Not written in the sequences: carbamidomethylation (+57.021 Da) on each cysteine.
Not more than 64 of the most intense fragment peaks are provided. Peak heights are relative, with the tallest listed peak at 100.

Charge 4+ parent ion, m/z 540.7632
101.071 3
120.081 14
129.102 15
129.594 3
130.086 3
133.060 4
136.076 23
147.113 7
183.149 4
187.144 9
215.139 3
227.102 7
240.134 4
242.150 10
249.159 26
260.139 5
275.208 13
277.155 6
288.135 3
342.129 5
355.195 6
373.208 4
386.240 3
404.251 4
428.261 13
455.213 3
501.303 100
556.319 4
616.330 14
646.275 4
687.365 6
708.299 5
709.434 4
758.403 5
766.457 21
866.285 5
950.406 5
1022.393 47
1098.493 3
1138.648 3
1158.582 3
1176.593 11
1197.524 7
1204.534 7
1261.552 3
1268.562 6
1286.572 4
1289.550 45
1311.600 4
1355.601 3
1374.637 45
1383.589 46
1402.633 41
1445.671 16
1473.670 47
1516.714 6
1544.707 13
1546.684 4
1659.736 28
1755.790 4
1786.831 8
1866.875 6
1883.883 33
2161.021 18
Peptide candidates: {"LYPGGSFFDPLGLAADPEKK with a calcium ion in place of two protons (+37.947 Da); the site is not settled": "90%"}
Neutral mass: 2159.024 Da
Marked peaks: 120.08 [F immonium], 129.10 [y(1)-H2O], 129.59 [y(2)-NH3^2], 130.09 [y(1)-NH3], 136.08 [Y immonium], 147.11 [y(1)], 227.10 [int(PE)], 242.15 [y(4)-H2O^2], 249.16 [a(2)], 275.21 [y(2)], 277.16 [b(2)], 342.13 [int(DPE)], 355.20 [int(PEK)], 386.24 [y(3)-H2O], 404.25 [y(3)], 501.30 [y(4)], 616.33 [y(5)], 687.37 [y(6)], 758.40 [y(7)], 1022.39 [b(9)], 1138.65 [y(11)], 1261.55 [a(12)], 1289.55 [b(12)], 1374.64 [a(13)], 1402.63 [b(13)], 1445.67 [a(14)], 1473.67 [b(14)], 1516.71 [a(15)], 1544.71 [b(15)], 1659.74 [b(16)], 1786.83 [y(17)], 1883.88 [y(18)]

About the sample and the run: Organism: Nicotiana benthamiana. Experimental condition: material: leaf nuclear fractions and isolated Cajal bodies; extract: fluorescence-activated sorted nuclei and particles, crosslink reversed; method: label-free, Orbitrap Exploris 480, top20 HCD; pooled peak list. The digesting enzyme was trypsin. The peak lists were processed by MaxQuant, which moves fragments of known charge to their 1+ m/z.